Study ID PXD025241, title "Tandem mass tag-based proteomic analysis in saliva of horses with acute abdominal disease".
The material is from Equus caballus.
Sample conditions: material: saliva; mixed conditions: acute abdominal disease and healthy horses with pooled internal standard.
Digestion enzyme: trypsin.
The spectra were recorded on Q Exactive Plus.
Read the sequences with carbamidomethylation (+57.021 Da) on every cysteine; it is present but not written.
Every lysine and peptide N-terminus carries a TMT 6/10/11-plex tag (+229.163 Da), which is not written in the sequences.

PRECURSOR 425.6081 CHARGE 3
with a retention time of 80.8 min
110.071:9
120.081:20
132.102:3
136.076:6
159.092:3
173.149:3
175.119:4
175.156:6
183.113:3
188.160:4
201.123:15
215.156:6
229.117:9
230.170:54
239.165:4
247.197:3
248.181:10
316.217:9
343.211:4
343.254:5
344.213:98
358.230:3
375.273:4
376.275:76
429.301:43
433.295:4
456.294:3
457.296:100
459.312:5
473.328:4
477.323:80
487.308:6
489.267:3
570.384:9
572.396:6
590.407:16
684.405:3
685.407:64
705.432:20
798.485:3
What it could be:
* NIIDLTK (99%)
Calculated mass: 1273.8011 Da
Precursor error: +1.0 ppm
Share of listed intensity explained: 83%
Bonds covered: 6 of 6
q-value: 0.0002
Neutral mass: 1273.802 Da
Order taken from the database: none
Matched peaks: int ID-CO (201.123), int ID (229.117), whole tag (230.170), y2++ (239.165), a1 (316.217), b1 (344.213), y1 (376.275), a2 (429.301), b2 (457.296), y2-H2O (459.312), y2 (477.323), b3 (570.384), y3-H2O (572.396), y3 (590.407), b4 (685.407), y4 (705.432), b5 (798.485)